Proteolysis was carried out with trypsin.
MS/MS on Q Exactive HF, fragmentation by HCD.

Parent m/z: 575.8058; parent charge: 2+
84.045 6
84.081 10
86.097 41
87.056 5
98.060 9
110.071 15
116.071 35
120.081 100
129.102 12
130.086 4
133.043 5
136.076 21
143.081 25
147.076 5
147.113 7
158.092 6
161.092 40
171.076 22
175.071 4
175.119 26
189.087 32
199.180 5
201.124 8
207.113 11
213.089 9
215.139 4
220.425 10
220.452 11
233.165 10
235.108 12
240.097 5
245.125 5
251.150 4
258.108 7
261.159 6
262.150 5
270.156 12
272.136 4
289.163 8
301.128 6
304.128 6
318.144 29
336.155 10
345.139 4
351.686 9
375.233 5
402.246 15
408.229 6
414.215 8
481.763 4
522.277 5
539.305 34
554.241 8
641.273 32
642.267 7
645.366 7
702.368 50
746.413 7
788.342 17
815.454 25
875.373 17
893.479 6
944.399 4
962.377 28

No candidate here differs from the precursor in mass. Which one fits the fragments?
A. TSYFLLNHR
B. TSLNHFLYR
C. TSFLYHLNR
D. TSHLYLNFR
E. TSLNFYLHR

Answer: C (TSFLYHLNR). Compare the matched b and y ions: 5 for A, 3 for B, 12 for C, 3 for D and 3 for E.

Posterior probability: 99%
Marked peaks:
  86.097 L/I immonium
  87.056 N immonium
  110.071 H immonium
  120.081 F immonium
  136.076 Y immonium
  158.092 y1-NH3
  161.092 a2
  171.076 b2-H2O
  175.119 y1
  189.087 b2
  207.113 SF-CO internal
  233.165 FL-CO internal
  235.108 SF internal
  251.150 HL internal
  261.159 FL internal
  270.156 y4++
  272.136 y2-NH3
  289.163 y2
  301.128 YH internal
  318.144 b3-H2O
  336.155 b3
  351.686 y5++
  402.246 y3
  408.229 y6++
  414.215 LYH internal
  481.763 y7++
  522.277 y4-NH3
  539.305 y4
  702.368 y5
  815.454 y6